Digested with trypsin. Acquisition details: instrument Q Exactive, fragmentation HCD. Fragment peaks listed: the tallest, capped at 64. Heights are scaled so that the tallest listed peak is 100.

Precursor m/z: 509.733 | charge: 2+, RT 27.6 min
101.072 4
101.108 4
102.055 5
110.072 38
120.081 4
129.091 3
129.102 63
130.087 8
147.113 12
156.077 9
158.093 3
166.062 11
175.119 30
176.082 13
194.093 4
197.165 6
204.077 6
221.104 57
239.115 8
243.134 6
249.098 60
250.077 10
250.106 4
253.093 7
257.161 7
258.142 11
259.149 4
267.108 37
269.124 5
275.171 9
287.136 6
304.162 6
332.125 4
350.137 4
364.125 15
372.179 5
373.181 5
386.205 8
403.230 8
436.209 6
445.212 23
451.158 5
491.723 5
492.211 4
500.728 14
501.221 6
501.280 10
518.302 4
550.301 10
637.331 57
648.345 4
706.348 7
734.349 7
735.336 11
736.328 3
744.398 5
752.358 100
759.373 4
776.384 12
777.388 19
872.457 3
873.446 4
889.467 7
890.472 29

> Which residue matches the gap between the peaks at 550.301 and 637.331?
They sit 87.030 apart, and that matches serine (S) (residue mass 87.032).

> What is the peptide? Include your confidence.
EHN(+0.98)SFVER 0.99

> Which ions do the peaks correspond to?
a1 at 102.055 | H immonium at 110.072 | F immonium at 120.081 | y1-NH3 at 158.093 | y1 at 175.119 | a2 at 239.115 | b2-H2O at 249.098 | HN(+0.98) internal at 253.093 | b2 at 267.108 | y2-NH3 at 287.136 | y2 at 304.162 | N(+0.98)SF-H2O internal at 332.125 | N(+0.98)SF internal at 350.137 | b3-H2O at 364.125 | y3-NH3 at 386.205 | y3 at 403.230 | y7-H2O++ at 436.209 | y7++ at 445.212 | b4-H2O at 451.158 | precursor-H2O++ at 500.728 | precursor-NH3++ at 501.221 | y4 at 550.301 | y5 at 637.331 | y6-H2O at 734.349 | y6-NH3 at 735.336 | y6 at 752.358

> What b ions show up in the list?
b2.

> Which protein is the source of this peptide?
Protein-arginine deiminase type-4 (PADI4, Q9UM07), residues 537 to 544.

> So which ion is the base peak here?
The identity of the m/z 752.358 peak is y6: the last 6 residues (NSFVER), charge 1+.

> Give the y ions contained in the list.
y1, y2, y3, y4, y5, y6 and y7.